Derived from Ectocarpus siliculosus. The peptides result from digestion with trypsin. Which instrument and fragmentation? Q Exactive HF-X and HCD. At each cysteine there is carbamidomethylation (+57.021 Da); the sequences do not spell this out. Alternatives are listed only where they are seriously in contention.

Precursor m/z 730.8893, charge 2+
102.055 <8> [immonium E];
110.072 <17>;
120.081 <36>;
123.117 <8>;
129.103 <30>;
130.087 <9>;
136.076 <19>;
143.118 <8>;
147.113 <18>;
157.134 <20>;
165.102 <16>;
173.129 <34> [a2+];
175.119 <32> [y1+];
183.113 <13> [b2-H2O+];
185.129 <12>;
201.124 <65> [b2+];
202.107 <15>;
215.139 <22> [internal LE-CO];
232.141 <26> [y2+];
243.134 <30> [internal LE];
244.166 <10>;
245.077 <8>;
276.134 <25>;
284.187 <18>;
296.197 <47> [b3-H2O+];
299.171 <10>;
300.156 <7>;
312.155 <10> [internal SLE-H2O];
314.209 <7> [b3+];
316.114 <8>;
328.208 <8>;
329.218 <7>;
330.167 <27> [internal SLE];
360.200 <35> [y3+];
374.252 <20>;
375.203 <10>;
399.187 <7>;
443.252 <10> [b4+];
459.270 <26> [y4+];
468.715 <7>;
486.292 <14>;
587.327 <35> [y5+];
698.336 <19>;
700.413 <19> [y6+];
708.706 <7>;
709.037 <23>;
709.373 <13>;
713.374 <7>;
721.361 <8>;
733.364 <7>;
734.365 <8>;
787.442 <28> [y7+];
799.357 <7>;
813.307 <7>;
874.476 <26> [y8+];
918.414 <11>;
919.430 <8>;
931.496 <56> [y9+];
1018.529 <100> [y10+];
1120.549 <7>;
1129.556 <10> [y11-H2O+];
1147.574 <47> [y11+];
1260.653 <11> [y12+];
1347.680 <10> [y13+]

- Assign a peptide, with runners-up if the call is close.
  * ISLESGSSIQVQGR: near certain

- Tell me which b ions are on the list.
  b2, b3 and b4.

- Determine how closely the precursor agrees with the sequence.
  Theoretical m/z = 730.8888, thus error = +0.7 ppm.

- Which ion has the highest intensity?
  mz=1018.529; ion=y10+; description=the last 10 residues (SGSSIQVQGR), charge 1+

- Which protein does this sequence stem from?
  K Homology domain-containing protein (Esi_0037_0044, D8LLL1), residues 596 to 609.